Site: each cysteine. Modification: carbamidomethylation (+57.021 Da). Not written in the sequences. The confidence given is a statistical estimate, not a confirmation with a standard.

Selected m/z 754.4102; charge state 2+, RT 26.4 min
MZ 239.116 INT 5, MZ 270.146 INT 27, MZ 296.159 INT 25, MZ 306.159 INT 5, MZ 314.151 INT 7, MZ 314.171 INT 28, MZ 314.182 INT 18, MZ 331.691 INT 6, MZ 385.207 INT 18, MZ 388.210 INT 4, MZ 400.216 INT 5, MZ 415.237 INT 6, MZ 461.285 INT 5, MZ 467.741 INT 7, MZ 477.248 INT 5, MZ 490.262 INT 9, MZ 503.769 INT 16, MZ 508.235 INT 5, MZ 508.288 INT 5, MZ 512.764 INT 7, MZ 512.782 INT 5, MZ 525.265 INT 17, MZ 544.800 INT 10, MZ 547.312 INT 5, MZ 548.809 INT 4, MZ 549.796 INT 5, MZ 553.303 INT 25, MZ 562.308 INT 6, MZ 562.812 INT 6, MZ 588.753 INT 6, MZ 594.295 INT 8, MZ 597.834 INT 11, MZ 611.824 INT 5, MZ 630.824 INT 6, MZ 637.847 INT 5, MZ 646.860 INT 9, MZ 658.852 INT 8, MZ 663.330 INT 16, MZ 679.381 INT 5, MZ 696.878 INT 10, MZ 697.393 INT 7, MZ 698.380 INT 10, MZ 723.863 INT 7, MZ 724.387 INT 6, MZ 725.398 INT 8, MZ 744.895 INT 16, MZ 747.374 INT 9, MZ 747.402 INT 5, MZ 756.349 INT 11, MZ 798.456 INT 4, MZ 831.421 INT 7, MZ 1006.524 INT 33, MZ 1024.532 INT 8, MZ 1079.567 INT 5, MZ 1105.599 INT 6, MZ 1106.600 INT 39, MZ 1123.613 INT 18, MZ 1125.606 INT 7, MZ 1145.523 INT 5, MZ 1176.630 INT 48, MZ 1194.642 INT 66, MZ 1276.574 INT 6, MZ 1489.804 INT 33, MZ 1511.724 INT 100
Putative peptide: QAKPGEIQATVAPTP
Conf.: probable, 90%
Alternatives: -
Explained intensity: 51%
Bonds covered: 5 of 14
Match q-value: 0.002
Taxon: Caulobacter vibrioides
Order not shown by the fragments: Q1-I7, Q8-T10, P13-T14
Fragment matches: int(APT) (270.146) | y3-H2O (296.159) | y3 (314.171) | y4 (385.207) | int(QATV) (400.216) | b10-H2O 2+ (503.769) | b10 2+ (512.782) | int(PGEIQ) (525.265) | b11-H2O 2+ (553.303) | b11 2+ (562.308) | b11 2+ M+1 (562.812) | b6-NH3 (594.295) | b12 2+ (597.834) | b13-NH3 2+ (637.847) | b14 2+ (696.878) | b7 (724.387) | b10-H2O (1006.524) | b10 (1024.532) | b11-H2O (1105.599) | b11-NH3 (1106.600) | b11 (1123.613) | b12-H2O (1176.630) | b12 (1194.642)

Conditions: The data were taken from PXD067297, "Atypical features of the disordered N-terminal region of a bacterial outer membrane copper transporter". In terms of species, the sample is from Caulobacter vibrioides NA1000. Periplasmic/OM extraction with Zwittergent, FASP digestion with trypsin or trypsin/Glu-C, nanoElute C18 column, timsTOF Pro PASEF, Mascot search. Conditions of this sample: strain: NA1000; medium: PYE. The protease here was trypsin. The peptides were measured on timsTOF Pro.